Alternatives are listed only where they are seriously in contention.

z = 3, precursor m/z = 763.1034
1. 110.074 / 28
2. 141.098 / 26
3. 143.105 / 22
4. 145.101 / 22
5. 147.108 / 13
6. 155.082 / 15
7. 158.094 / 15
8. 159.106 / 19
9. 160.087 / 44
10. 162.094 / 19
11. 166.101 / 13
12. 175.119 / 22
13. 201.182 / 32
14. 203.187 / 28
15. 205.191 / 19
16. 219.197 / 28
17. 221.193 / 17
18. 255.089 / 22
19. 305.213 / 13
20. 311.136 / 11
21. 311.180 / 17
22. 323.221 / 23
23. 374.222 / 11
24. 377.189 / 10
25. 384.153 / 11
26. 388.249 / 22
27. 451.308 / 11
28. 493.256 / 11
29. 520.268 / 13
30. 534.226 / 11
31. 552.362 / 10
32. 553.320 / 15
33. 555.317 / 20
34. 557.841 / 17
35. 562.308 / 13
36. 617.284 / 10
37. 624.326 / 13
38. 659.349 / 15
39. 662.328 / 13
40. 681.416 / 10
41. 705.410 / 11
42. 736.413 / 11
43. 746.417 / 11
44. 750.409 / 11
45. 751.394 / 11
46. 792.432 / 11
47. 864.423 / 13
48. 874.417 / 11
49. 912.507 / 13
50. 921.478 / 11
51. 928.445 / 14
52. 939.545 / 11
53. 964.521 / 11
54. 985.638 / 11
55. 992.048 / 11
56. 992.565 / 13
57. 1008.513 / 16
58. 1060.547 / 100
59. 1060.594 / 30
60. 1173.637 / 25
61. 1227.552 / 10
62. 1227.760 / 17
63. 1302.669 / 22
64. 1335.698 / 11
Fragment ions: {"y1 +R": 175.119, "y7": 864.423, "y9 +PV": 1060.547, "y10 +L": 1173.637, "y11 +E": 1302.669, "b2 +[iTRAQ8plex]-TF": 553.320, "b3 +K[iTRAQ8plex]": 985.638, "b4++ +E": 557.841, "b5 +L": 1227.760, "y1-NH3": 158.094, "y5-NH3": 662.328, "tag ion": 305.213}
Possible sequences:
- [iTRAQ8plex]-TFK[iTRAQ8plex]ELPVNAQNYVR (prob. 90%)
Modifications: an iTRAQ 8-plex tag on the N-terminus and an iTRAQ 8-plex tag on K3
Molecular formula: C90[13C]14H167N27[15N]2O28
Theoretical neutral mass: 2286.2946 Da
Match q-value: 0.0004
Protein match: Adenylosuccinate synthetase isozyme 2 (Adss2, P46664)
Organism: Mus musculus
Precursor neutral mass: 2286.288 Da

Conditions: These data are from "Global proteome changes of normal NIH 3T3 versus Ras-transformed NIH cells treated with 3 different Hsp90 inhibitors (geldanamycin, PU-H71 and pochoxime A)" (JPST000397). The material is from Mus musculus. Conditions of this sample: material: cultured fibroblast cells; time: 24 h treatment; medium: DMEM with 10% fetal bovine serum; mixed in run: normal NIH-3T3 and Ras-transformed NIH-3T3 cells treated with vehicle (DMSO), geldanamycin, PU-H71 or pochoxime A. The digesting enzyme was trypsin. Note that the instrument was TripleTOF 5600.